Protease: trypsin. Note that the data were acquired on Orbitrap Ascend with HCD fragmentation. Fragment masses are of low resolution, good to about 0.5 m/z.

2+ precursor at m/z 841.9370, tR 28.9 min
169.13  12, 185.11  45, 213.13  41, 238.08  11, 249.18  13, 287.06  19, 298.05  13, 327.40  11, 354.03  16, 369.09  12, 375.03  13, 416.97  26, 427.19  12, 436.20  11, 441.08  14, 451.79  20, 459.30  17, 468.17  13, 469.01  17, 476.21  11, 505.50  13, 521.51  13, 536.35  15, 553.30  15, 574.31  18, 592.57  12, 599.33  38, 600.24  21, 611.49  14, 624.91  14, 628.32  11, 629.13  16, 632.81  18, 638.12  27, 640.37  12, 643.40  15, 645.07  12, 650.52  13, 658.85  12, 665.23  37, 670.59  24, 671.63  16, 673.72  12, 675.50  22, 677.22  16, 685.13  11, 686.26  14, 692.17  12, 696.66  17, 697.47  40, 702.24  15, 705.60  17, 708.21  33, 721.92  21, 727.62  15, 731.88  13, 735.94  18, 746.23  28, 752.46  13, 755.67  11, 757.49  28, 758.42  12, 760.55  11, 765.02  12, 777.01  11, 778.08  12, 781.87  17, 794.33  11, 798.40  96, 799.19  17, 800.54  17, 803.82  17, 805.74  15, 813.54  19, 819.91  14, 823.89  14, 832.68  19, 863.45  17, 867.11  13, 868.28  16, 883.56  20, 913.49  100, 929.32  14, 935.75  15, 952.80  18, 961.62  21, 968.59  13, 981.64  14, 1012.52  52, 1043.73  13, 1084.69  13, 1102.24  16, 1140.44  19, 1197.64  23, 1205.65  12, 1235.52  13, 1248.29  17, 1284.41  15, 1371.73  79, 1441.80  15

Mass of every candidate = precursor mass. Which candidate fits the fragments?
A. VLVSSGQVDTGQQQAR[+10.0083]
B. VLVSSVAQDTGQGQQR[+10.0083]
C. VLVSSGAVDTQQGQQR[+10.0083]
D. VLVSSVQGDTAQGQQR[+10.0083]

Option A. Matched fragment ions of the b and y series: 16 for A, 9 for B, 11 for C and 12 for D.

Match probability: 99%
What each peak is: y5 = 640.37; y6 = 697.47; y7 = 798.40; y8 = 913.49; y9 = 1012.52; y11 = 1197.64; y11++ = 599.33; y13 = 1371.73; y14++ = 735.94; b2 = 213.13; b8-H2O = 752.46; b10-H2O = 968.59; a7 = 643.40; y1 or a2 = 185.11